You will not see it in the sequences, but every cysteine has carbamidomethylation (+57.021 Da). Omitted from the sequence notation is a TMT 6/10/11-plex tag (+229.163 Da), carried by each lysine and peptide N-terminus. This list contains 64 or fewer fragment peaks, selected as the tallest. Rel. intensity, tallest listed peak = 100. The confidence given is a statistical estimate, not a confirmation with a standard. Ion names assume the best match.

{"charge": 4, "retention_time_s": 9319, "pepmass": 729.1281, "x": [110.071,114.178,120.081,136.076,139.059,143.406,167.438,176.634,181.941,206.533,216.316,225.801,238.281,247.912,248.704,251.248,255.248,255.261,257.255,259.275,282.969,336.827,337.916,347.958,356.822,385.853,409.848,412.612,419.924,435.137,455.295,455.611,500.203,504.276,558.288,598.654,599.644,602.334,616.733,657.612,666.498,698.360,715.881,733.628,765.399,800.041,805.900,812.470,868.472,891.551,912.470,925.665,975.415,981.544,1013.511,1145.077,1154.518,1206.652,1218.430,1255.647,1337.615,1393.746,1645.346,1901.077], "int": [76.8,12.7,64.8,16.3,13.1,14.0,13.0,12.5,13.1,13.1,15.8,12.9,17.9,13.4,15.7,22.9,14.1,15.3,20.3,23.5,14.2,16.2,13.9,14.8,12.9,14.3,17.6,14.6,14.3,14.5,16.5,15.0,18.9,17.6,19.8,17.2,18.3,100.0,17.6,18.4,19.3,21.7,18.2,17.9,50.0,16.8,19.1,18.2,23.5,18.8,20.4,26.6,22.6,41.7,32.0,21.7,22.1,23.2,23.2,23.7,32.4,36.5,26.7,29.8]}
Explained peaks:
ion	m/z
y4	504.276
y6 +GH	698.360
y8 +GL	868.472
y9 +L	981.544
y13	1393.746
b4	602.334
b5 +Y	765.399
b6 +F	912.470
b7 +T	1013.511
immonium H	110.071
immonium F	120.081
immonium Y	136.076
First choice: TGVDYFTVAAHEFGHALGLGHSEIR
Estimated confidence: 90%
Could also be: n/a
Modifications: only the fixed ones; Formula: C129[13C]4H198N35[15N]O38; Error: +2.1 ppm; Explained intensity: 35%; Cleavages seen: 9 of 24; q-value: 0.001; Protein match: Matrix metalloproteinase-14 (Membrane-inserted) (MGAL_10B064187, A0A8B6GWE8); Position in protein: 204-228; Residues the ladder does not order: T1-D4, V8-E12, F13-A16, G18-L19, G20-H21, S22-R25

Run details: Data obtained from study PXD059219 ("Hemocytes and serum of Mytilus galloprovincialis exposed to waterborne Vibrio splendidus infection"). The biological source of the sample is Mytilus galloprovincialis. Sample details: run type: fraction series; material: hemocytes; tmt mix: 5 control and 5 Vibrio splendidus infected pools; fraction: high pH fraction 7. Digestion: trypsin. The mass spectrometer was LTQ Orbitrap Elite.